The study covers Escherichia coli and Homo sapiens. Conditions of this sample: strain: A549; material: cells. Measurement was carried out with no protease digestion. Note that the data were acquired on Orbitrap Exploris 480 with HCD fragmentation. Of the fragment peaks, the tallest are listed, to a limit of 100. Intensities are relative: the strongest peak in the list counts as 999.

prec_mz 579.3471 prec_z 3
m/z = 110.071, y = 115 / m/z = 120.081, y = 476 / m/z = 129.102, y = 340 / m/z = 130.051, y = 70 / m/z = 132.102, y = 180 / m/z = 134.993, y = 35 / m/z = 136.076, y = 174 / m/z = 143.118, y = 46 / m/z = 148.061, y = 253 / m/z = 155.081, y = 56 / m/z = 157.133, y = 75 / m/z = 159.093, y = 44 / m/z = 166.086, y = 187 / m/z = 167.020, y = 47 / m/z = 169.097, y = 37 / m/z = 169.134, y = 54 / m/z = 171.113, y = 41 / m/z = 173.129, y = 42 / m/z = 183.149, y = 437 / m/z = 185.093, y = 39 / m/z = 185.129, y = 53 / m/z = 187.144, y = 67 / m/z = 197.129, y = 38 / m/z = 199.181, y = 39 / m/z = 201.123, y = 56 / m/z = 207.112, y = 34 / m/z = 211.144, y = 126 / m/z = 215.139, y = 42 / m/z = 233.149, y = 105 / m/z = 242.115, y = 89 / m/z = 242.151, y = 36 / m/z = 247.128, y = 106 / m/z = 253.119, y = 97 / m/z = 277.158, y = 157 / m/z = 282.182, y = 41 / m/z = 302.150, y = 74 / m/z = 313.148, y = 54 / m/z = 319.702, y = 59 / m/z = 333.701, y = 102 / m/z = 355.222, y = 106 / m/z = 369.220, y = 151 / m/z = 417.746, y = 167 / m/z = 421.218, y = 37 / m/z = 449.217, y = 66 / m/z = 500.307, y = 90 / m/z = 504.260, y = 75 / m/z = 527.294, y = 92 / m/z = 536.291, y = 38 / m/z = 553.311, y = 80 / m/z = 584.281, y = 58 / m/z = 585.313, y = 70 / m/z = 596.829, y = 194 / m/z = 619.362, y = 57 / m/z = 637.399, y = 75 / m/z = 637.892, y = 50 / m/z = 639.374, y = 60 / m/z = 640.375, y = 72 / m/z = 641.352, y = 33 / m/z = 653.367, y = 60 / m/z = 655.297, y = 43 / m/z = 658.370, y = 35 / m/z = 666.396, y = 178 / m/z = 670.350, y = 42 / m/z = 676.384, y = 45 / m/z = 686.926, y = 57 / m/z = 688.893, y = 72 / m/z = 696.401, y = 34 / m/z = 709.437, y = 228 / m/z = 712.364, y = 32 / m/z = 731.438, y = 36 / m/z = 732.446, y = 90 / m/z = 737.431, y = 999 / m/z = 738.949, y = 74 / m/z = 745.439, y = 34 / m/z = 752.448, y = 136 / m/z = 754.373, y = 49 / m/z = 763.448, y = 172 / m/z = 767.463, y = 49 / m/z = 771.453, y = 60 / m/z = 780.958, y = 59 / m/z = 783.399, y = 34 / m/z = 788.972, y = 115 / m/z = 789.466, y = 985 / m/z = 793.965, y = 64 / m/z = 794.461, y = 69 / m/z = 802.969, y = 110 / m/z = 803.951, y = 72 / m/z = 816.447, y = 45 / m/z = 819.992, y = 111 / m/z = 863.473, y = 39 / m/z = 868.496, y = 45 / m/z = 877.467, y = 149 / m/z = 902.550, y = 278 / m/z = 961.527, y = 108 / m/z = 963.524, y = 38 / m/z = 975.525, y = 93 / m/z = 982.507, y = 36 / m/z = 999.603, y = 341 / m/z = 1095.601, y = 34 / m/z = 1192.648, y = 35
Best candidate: PIARDLAPIGIRVMTI
Reliability: high
Mods: none; Chemical formula: C78H138N22O20S; Theoretical neutral mass: 1735.0178 Da; Bond coverage: 13 of 15; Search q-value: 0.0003; Source protein: 3-hydroxyacyl-CoA dehydrogenase type-2 (HSD17B10, Q99714); Taxon: Homo sapiens; Order taken from the database: R4-D5, R12-V13
Explained peaks: 132.102 y1; 143.118 internal IG-CO; 157.133 internal IA-CO; 169.097 internal AP; 171.113 internal IG; 183.149 a2; 185.129 internal IA; 211.144 b2; 215.139 y2-H2O; 233.149 y2; 277.158 b5^2; 282.182 b3; 333.701 b6^2; 369.220 b7^2; 417.746 b8^2; 500.307 y9^2; 553.311 b5; 619.362 y5; 666.396 b6; 686.926 b13^2; 709.437 a7; 732.446 y6; 737.431 b7; 752.448 b14^2; 763.448 y14^2; 771.453 y7-H2O; 789.466 y7; 793.965 b15-H2O^2; 794.461 b15-NH3^2; 802.969 b15^2; 819.992 y15^2; 902.550 y8; 999.603 y9